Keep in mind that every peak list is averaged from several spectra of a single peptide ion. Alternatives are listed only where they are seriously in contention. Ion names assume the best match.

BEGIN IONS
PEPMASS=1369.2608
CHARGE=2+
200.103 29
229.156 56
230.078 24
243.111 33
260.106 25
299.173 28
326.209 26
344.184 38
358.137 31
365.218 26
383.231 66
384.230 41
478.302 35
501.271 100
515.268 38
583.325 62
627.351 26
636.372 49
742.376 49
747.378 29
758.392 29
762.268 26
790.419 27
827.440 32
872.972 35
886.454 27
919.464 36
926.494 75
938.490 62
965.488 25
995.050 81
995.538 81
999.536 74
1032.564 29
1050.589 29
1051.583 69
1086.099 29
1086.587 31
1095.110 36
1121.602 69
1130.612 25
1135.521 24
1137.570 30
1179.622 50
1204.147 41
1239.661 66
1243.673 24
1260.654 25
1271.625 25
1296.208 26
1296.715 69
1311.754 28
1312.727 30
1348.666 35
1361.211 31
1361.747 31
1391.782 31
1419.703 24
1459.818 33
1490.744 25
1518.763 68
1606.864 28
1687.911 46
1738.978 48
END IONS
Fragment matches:
478.302  y4
636.372  y6 +SA
1050.589  y10
1179.622  y11 +E
1391.782  y13 +LV
1738.978  y16 +PHL
1311.754  y23^2
758.392  b6
886.454  b7 +Q
999.536  b8 +L
1459.818  b12
1687.911  b14 +VE
872.972  b15^2 +G
938.490  b16^2 +M
995.050  b17^2 +L
1051.583  b18^2 +I
1095.110  b19^2 +S
1130.612  b20^2 +A
1204.147  b21^2 +F
1239.661  b22^2 +A
1296.208  b23^2 +L
1032.564  y10-H2O
1086.099  b19-H2O^2
1086.587  b19-NH3^2
1121.602  b20-H2O^2
995.538  b17^2 isotope
1296.715  b23^2 isotope
Best candidate: DRLLMEQLPHLLVEGMLISAFALK
Estimated confidence: confident
Formula: C125H209N31O33S2; Monoisotopic mass: 2736.5071 Da; Protein match: NADH-quinone oxidoreductase subunit F (nuoF, P31979); Species: Escherichia coli

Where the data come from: Source organism: Escherichia coli. MS/MS fragmentation: HCD.